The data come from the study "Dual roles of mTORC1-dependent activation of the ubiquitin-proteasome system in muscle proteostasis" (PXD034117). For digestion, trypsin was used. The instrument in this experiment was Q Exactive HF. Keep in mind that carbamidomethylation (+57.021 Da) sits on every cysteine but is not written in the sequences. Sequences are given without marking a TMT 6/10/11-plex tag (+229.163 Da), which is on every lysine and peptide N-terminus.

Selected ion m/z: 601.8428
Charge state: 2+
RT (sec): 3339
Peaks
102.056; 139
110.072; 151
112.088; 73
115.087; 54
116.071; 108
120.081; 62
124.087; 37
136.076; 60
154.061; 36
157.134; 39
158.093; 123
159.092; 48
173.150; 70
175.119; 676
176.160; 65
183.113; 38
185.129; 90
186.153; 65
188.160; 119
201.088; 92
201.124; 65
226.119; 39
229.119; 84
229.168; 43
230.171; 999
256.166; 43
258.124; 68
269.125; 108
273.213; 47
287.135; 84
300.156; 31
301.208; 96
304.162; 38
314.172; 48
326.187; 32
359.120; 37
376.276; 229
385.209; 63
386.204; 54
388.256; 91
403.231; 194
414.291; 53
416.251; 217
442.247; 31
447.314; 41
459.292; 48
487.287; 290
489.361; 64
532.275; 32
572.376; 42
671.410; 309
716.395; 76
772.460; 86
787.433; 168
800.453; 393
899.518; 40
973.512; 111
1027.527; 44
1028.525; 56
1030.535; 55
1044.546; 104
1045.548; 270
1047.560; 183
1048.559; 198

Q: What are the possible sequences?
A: WALAEVER
Estimated probability: 99%

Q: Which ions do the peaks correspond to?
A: 102.056 immonium E, 112.088 immonium R-NH3, 157.134 int AL-CO, 158.093 y1-NH3, 159.092 immonium W, 175.119 y1, 185.129 int AL, 201.088 int AE, 201.124 int EV-CO, 229.119 int EV, 230.171 whole tag, 256.166 int ALA, 258.124 y4-NH3^2, 287.135 y2-NH3, 300.156 int AEV, 304.162 y2, 314.172 int LAE, 385.209 int ALAE, 386.204 y3-NH3, 388.256 a1, 403.231 y3, 416.251 b1, 459.292 a2, 487.287 b2, 532.275 y4, 572.376 a3, 671.410 b4, 716.395 y6, 772.460 a5, 787.433 y7, 800.453 b5, 899.518 b6

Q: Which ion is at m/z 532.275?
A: At m/z 532.275: y4, corresponding to the last 4 residues (EVER), charge 1+.